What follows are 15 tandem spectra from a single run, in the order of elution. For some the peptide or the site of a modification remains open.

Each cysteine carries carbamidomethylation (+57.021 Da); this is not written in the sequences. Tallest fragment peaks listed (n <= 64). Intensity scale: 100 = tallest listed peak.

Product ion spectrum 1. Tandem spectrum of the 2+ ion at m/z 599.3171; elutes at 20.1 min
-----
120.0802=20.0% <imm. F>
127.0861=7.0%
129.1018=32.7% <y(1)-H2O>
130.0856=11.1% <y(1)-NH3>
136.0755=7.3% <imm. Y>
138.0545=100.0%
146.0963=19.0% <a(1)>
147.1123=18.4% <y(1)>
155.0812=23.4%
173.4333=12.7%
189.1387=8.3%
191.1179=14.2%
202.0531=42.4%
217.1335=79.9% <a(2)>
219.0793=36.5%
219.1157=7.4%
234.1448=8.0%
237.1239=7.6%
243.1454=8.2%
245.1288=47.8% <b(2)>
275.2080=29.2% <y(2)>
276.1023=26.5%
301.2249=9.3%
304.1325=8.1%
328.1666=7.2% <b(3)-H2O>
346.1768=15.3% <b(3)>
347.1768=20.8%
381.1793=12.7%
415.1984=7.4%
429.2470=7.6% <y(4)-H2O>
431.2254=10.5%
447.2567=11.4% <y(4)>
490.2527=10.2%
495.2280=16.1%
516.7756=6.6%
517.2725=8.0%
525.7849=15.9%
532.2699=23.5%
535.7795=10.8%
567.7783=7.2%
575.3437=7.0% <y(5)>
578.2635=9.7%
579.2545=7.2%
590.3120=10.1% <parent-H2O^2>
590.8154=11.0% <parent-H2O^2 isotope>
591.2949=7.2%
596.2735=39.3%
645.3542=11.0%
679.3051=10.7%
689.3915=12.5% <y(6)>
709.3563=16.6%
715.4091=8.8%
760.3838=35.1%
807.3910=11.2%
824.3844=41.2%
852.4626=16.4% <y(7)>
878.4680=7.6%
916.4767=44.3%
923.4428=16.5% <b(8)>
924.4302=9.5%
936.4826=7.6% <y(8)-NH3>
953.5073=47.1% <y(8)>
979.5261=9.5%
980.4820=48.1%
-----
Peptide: (+26)-FATYNKGDKK - long shot

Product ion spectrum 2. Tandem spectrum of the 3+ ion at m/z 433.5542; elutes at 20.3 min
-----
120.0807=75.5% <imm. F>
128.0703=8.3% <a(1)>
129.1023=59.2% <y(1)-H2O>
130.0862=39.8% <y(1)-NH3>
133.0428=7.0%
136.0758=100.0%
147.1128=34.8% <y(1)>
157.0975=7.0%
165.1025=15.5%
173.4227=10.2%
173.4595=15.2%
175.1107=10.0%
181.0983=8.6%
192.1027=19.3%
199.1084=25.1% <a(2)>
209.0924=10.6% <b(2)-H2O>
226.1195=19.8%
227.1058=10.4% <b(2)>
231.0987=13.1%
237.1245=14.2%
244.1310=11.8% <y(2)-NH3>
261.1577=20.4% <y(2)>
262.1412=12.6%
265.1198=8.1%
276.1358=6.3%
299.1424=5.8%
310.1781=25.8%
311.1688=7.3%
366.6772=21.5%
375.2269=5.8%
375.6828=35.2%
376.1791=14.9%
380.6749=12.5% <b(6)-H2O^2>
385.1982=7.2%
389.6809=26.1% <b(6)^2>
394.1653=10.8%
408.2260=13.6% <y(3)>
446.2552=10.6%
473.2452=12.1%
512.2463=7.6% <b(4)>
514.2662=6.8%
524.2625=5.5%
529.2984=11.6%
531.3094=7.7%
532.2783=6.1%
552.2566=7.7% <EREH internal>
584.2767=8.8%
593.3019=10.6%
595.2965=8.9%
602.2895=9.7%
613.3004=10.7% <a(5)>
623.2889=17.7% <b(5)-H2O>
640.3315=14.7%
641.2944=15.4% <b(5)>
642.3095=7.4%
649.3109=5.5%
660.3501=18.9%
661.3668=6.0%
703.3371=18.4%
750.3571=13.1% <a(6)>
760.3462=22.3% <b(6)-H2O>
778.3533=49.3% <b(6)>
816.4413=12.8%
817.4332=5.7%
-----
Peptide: (+26)-EAEREHIFNK - very likely
Calculated mass: 1297.6415 Da; Precursor mass error: -0.6 ppm; Protein: Transcription termination/antitermination protein NusA (nusA, D5RDJ3)

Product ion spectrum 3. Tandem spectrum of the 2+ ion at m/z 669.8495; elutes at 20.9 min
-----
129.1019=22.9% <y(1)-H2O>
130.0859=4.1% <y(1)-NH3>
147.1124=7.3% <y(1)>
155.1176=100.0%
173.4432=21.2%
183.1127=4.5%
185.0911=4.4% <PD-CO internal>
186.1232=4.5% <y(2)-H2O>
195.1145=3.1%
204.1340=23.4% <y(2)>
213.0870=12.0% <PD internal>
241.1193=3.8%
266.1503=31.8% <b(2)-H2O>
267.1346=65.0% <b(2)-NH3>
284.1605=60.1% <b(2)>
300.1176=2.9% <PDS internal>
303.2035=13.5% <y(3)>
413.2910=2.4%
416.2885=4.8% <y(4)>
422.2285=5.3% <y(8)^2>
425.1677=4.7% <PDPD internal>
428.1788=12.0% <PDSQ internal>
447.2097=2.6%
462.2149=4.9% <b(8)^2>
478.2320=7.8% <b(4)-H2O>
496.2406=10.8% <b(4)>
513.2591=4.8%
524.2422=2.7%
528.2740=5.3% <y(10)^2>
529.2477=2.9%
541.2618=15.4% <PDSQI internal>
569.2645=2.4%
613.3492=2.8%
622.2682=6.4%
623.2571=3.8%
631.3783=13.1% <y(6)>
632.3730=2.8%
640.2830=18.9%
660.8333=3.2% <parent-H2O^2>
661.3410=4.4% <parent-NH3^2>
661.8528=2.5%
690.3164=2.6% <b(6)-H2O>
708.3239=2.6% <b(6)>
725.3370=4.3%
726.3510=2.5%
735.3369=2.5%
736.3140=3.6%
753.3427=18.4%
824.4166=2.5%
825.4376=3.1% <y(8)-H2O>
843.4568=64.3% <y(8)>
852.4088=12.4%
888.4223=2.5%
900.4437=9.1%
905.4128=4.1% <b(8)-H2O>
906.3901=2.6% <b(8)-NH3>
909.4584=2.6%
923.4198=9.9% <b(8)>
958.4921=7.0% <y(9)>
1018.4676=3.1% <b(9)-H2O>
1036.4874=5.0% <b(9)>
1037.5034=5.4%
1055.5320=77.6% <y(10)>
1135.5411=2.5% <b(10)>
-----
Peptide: (+26)-EKPDPDSQIVGK - very likely
Calculated mass: 1337.6827 Da; Precursor mass error: +1.3 ppm; Protein: SH3b domain-containing protein (HMPREF0397_0745, D5RC10)

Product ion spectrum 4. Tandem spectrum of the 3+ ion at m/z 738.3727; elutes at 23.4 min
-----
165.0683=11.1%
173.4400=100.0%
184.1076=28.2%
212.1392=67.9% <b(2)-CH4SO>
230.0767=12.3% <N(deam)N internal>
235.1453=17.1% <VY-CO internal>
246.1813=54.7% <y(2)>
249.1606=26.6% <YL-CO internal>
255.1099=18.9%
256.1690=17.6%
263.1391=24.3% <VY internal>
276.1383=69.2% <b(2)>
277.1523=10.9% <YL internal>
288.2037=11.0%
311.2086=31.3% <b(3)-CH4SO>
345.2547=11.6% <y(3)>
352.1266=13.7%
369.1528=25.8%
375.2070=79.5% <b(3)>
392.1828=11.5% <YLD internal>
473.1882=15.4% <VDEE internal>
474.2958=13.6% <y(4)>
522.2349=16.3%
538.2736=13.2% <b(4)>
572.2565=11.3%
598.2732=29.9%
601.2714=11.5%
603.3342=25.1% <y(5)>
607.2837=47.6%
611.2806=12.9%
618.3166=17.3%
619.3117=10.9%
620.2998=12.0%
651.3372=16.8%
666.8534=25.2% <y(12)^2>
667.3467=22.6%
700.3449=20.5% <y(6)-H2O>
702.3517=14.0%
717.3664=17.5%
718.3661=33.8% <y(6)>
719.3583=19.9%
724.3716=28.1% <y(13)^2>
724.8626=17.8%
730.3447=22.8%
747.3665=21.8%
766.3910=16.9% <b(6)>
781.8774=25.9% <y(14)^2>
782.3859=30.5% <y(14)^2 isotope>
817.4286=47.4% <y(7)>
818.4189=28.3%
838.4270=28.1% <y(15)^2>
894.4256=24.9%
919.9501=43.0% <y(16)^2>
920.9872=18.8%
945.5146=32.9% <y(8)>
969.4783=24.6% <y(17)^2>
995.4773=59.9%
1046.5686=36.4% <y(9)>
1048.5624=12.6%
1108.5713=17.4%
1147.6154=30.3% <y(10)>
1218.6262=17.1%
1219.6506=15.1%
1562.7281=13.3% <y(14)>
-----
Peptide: M(ox)KVYLDN(deam)NATTKVDEEVVK - toss-up; M(ox)KVYLDNN(deam)ATTKVDEEVVK - long shot
Protein: Cysteine desulfurase (nifS, D5RE20)

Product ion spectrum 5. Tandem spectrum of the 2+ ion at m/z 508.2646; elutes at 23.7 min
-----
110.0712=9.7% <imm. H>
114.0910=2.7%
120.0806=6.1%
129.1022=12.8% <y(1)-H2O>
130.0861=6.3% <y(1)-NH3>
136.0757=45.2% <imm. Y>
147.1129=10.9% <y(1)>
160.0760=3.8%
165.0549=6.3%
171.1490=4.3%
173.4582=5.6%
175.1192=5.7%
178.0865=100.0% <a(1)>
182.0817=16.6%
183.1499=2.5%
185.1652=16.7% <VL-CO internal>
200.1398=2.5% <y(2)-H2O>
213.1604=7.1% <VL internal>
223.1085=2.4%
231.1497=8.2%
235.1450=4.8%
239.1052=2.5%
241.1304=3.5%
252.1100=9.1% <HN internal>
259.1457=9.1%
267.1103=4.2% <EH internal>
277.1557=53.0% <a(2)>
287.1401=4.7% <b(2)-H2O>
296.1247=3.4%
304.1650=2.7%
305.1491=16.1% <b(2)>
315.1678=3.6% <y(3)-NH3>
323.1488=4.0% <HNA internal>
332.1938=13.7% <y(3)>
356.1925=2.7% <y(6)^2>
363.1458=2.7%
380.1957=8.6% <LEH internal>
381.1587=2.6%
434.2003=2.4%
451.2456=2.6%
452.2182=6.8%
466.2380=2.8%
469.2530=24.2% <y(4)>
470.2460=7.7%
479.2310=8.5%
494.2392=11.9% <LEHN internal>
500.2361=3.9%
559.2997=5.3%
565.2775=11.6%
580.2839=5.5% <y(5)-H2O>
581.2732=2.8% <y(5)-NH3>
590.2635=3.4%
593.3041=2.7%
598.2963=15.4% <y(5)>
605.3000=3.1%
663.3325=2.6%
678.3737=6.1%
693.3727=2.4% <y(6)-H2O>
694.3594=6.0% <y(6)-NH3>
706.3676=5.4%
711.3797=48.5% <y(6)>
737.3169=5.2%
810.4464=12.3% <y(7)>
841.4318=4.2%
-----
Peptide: (ac)-YVLEHNAK - very likely
Calculated mass: 1014.5134 Da; Precursor mass error: +1.2 ppm; Protein: Phosphoglycerate kinase (pgk, Q8RFN7)

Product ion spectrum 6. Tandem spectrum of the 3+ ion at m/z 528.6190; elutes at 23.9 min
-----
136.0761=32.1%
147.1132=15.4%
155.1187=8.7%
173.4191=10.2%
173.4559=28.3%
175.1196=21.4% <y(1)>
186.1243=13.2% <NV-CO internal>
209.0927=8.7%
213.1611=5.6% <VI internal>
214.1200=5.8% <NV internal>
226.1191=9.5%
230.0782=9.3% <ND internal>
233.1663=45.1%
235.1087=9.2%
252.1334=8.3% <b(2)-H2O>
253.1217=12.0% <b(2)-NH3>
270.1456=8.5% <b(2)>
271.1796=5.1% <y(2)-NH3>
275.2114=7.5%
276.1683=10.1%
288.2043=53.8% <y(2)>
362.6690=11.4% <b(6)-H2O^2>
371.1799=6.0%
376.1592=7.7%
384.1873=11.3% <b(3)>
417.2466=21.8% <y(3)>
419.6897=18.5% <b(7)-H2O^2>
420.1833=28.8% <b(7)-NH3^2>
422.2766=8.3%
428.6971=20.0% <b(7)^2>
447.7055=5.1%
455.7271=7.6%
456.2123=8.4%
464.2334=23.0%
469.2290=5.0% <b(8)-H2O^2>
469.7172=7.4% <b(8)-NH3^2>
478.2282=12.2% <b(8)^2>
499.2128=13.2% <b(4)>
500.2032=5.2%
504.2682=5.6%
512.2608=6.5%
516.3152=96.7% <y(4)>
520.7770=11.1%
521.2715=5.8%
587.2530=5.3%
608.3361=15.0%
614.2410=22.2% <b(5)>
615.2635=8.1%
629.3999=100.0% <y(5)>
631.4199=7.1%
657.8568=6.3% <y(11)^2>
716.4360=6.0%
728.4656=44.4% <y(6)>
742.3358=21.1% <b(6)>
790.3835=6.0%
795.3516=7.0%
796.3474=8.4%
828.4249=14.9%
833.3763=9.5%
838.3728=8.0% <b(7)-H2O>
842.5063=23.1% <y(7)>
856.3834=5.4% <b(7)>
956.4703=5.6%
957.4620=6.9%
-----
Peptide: (+26)-DKNDDKNVIVEIR - very likely
Calculated mass: 1582.8315 Da; Precursor mass error: +2.3 ppm; Protein: Peptide chain release factor 1 (prfA, Q8R5W0)

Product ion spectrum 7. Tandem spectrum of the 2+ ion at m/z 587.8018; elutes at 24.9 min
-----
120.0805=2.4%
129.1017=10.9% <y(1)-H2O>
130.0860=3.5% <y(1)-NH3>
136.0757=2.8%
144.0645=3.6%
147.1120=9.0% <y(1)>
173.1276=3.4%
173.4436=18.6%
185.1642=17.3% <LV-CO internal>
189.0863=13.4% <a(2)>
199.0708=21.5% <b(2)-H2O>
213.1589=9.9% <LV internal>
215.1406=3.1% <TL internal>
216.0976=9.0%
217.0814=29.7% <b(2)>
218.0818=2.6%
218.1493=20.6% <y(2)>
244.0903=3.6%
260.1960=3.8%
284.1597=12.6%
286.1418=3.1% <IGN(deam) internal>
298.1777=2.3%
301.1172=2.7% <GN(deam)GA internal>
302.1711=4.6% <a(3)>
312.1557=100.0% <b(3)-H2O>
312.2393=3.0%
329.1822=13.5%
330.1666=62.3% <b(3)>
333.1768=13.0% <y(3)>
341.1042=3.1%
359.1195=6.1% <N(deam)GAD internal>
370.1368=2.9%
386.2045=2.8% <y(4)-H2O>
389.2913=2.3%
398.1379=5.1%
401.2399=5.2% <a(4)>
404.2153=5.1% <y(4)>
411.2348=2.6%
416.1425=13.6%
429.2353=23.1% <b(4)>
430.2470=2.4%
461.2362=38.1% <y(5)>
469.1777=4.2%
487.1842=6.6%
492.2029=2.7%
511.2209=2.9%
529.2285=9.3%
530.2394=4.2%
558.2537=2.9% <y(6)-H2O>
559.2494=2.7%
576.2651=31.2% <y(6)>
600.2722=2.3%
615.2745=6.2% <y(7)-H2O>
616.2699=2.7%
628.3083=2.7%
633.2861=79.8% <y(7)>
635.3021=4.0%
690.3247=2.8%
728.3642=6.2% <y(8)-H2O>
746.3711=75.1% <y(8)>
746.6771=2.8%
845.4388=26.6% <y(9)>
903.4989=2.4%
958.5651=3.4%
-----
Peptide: DTLVIGN(deam)GADAK - near certain
Calculated mass: 1173.5877 Da; Precursor mass error: +1.1 ppm; Protein: ABC transporter, substrate-binding protein, family 5 (oppA3, D5RBV3)

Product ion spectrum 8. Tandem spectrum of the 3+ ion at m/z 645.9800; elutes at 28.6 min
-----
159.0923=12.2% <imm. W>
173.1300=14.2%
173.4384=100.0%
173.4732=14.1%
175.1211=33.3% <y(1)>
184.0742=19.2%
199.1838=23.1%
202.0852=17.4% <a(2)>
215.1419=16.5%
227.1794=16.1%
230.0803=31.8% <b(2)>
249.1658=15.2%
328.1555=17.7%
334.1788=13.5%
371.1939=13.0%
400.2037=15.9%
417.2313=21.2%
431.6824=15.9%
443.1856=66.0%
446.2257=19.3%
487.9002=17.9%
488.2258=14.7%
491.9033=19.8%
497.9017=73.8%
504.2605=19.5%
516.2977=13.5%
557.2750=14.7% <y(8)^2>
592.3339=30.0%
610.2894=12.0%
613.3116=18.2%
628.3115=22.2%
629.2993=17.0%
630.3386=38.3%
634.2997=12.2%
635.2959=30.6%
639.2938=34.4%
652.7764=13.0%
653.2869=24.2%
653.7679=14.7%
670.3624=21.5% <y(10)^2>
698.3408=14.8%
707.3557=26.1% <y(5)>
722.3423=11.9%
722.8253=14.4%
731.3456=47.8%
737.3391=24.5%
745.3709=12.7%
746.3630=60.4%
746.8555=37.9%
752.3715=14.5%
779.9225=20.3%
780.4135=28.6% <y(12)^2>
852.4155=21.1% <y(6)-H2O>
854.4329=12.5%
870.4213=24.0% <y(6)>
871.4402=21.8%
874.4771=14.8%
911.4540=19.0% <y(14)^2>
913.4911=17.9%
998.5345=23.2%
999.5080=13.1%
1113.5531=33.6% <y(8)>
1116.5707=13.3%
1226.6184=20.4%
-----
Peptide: NDFGYLIDKYDKW(ox)SR - long shot; NDFGYIIDKYDKW(ox)SR - long shot

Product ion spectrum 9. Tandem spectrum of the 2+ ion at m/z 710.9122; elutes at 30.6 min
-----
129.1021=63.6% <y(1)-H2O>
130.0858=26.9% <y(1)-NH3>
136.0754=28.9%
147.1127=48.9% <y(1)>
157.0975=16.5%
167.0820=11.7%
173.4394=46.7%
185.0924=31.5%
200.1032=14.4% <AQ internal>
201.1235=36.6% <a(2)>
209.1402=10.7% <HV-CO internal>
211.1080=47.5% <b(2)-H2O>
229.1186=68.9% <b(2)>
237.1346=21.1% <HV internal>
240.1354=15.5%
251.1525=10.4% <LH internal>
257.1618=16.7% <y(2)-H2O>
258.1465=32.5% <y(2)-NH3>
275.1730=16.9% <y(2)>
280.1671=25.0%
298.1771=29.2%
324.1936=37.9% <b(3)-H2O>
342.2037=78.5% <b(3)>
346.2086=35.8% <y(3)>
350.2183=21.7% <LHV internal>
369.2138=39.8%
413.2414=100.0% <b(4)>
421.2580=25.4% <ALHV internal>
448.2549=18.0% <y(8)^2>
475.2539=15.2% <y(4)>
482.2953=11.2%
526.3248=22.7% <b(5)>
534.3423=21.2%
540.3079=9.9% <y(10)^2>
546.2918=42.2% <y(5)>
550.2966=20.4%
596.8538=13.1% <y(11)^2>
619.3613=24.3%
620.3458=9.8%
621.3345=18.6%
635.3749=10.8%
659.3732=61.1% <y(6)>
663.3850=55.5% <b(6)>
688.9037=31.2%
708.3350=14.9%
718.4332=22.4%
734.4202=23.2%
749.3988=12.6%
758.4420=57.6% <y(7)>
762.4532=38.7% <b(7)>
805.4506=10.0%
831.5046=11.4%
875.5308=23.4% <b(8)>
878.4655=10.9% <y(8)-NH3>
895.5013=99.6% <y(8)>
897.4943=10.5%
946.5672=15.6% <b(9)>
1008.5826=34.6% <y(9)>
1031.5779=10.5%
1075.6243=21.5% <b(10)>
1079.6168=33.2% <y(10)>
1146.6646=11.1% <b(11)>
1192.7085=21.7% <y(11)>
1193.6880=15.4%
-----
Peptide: (+26)-TTLALHVIAEAQK - very likely
Calculated mass: 1419.8086 Da; Precursor mass error: +0.9 ppm; Protein: Protein RecA (recA, Q8RFY0)

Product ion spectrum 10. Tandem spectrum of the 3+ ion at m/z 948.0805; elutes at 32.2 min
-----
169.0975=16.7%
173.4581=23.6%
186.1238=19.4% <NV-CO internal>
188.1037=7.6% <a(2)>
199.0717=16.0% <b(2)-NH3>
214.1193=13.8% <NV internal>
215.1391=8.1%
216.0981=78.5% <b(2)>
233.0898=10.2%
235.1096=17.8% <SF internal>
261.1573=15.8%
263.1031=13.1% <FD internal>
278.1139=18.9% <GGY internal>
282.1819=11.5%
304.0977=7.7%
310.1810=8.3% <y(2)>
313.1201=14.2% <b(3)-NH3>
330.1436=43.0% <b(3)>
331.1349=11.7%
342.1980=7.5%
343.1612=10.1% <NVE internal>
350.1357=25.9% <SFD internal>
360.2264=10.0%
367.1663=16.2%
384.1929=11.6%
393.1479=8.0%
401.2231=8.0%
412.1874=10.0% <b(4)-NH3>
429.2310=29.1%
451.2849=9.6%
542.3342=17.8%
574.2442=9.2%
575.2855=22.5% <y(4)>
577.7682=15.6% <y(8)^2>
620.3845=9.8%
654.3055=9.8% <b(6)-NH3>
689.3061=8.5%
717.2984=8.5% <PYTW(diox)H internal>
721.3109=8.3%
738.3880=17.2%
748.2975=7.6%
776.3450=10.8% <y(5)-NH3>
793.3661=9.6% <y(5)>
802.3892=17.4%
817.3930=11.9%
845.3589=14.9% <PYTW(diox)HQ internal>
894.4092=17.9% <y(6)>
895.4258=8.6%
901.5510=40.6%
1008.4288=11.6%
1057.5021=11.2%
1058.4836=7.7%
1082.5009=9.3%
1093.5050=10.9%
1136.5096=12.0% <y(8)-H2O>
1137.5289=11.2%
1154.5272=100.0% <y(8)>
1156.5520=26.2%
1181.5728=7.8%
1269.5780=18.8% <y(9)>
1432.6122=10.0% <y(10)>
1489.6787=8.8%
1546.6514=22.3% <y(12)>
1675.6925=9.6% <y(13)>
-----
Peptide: TNNVELSFDFEGGYDPYTW(diox)HQYK - very likely
Calculated mass: 2841.2195 Da; Precursor mass error: +0.1 ppm; Protein: Major outer membrane protein (HMPREF0397_1003, D5RCR8)

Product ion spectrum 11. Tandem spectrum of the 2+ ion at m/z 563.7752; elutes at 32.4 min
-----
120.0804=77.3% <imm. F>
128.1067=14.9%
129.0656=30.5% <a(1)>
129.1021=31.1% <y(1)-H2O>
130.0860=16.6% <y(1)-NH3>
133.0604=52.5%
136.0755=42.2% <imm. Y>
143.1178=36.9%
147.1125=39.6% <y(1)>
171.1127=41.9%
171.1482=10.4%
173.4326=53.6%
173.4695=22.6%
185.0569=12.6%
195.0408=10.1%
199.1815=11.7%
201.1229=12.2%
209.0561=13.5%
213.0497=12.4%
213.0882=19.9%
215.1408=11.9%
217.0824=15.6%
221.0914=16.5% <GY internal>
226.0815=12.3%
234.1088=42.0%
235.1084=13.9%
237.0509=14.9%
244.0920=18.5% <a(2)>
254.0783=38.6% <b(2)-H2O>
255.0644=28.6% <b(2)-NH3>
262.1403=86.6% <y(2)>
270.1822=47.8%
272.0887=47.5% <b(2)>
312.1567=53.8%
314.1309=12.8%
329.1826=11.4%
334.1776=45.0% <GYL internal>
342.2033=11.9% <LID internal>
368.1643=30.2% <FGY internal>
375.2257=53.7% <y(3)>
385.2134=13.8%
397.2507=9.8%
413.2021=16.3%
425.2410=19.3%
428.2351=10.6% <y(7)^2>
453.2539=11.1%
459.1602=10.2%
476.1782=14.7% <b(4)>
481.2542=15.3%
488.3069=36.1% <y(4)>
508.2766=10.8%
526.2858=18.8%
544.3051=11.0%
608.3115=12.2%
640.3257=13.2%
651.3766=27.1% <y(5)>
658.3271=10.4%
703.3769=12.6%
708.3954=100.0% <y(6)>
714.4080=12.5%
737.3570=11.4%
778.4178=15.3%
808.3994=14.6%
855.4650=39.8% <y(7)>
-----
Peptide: (ac)-NDFGYLIDK - toss-up; (ac)-NDFGYIIDK - toss-up

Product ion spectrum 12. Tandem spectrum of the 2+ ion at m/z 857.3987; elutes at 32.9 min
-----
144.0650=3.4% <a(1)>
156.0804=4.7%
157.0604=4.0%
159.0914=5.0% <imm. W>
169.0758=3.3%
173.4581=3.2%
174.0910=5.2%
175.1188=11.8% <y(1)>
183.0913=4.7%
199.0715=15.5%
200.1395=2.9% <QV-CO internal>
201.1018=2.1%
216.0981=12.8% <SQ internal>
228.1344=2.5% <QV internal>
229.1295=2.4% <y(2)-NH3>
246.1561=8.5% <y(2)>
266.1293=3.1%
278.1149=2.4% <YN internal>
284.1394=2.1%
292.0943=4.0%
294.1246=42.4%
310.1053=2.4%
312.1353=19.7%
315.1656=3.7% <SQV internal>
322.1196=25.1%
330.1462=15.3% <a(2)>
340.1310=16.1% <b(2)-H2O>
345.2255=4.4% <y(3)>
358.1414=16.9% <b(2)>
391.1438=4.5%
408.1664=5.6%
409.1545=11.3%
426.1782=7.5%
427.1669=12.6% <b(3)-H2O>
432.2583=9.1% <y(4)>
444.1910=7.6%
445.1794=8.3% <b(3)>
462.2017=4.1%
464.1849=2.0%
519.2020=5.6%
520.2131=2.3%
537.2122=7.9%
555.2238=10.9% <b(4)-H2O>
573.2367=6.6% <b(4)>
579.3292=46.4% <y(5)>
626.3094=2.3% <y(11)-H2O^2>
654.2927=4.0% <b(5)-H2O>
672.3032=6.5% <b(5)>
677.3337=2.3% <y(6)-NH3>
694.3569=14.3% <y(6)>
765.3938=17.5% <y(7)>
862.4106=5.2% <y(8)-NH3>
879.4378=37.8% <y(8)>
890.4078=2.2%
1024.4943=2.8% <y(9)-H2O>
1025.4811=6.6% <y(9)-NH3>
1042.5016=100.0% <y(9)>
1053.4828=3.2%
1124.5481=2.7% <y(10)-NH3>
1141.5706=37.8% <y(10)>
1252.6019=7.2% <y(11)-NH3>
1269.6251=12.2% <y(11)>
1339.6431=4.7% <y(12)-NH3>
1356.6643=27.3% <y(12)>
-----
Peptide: (ac)-EWSQVYNADFSVAR - likely

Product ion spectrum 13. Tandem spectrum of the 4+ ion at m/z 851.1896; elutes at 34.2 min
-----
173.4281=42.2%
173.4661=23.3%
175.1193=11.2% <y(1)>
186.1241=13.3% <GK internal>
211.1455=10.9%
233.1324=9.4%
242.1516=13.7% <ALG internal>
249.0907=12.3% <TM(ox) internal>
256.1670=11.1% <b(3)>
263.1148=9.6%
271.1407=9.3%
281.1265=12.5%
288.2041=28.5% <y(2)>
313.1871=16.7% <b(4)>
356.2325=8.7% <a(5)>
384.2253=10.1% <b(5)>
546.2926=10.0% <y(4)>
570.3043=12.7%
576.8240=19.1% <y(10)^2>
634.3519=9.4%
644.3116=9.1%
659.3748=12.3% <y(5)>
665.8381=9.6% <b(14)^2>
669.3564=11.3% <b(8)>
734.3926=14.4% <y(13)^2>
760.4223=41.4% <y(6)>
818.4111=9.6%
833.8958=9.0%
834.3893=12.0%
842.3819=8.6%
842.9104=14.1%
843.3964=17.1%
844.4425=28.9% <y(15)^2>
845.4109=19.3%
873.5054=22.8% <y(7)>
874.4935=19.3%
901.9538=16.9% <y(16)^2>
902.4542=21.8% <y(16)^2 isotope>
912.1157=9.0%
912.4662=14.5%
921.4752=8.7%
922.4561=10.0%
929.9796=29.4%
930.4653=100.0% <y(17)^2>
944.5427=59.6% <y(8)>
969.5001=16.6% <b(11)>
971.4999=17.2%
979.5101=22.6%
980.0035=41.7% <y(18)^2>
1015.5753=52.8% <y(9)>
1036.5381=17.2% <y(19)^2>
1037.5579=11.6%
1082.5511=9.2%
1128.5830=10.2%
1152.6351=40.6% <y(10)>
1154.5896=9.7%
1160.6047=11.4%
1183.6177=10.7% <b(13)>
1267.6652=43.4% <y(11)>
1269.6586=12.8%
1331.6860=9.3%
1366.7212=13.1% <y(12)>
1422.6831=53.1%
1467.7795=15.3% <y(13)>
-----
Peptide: AALGAEGVGKDITM(ox)IVGN(deam)GYTVDHAAITLEELR - very likely
Calculated mass: 3400.7184 Da; Precursor mass error: +3.2 ppm; Protein: L-erythro-3,5-diaminohexanoate dehydrogenase (kdd, Q8RHX3)

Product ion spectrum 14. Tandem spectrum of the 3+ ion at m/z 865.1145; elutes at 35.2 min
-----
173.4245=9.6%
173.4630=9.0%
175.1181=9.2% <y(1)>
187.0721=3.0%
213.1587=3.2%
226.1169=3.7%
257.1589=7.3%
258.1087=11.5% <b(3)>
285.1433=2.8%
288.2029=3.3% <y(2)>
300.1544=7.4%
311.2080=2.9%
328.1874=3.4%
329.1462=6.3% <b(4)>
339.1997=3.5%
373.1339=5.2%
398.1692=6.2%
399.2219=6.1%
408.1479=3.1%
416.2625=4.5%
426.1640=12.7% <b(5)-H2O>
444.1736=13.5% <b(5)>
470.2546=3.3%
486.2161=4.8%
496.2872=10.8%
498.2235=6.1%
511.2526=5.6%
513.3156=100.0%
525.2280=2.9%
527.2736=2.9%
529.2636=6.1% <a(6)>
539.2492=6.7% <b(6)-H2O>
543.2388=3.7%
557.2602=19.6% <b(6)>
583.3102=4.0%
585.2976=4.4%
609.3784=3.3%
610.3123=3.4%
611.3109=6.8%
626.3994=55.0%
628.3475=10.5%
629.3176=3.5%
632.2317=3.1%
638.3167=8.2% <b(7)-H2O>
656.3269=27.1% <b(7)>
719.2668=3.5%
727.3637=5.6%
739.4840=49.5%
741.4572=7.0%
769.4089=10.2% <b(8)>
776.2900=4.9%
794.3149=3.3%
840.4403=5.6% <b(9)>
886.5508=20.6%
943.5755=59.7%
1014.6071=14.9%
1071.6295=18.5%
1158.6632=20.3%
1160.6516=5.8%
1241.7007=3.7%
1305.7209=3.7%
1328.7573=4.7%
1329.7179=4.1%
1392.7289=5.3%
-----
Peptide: AGEADLVIAGGTESMSGAGFILPGTIR with an M+3 precursor - very likely
Calculated mass: 2589.3109 Da; Protein: Acetyl-CoA C-acetyltransferase (HMPREF3221_00011, A0A133PG01)

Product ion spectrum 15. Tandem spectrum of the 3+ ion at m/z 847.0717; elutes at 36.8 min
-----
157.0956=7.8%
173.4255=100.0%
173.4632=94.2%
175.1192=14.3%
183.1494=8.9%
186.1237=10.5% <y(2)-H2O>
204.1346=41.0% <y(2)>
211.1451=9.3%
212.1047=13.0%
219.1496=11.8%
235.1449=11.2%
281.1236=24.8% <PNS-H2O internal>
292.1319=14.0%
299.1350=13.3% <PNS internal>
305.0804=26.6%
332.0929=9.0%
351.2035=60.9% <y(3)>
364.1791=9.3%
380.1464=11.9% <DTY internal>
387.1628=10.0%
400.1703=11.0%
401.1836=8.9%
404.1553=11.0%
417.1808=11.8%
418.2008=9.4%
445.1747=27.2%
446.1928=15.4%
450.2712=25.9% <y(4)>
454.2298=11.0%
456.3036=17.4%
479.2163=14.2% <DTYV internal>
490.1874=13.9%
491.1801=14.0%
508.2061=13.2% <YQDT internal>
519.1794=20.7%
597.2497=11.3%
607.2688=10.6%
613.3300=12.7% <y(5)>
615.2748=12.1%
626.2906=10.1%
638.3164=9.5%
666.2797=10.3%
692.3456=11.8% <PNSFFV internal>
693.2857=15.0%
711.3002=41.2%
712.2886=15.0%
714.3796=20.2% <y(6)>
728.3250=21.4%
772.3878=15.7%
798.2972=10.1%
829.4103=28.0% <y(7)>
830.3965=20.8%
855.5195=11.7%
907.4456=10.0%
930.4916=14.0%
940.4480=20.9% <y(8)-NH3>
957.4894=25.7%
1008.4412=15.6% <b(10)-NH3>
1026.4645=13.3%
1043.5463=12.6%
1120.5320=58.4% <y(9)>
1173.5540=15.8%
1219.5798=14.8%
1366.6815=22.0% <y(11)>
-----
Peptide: NNNGVDIPNSFFVYQDTYVFGK with an M+1 precursor - toss-up; NNN(deam)GVDIPNSFFVYQDTYVFGK - long shot; NN(deam)NGVDIPNSFFVYQDTYVFGK - long shot; N(deam)NNGVDIPNSFFVYQDTYVFGK - long shot
Protein: Uncharacterized protein (HMPREF0397_1289, D5RDK4)

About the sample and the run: The sample material stems from Fusobacterium nucleatum subsp. nucleatum ATCC 23726. Proteins alkylated, acetone precipitated and trypsin digested; peptides desalted and analysed by nano LC-MS/MS on an Orbitrap Fusion with PicoView ion source. The sample: strain: ATCC 23726. Protein cleavage by trypsin. Fragmentation: HCD; instrument: Orbitrap Fusion.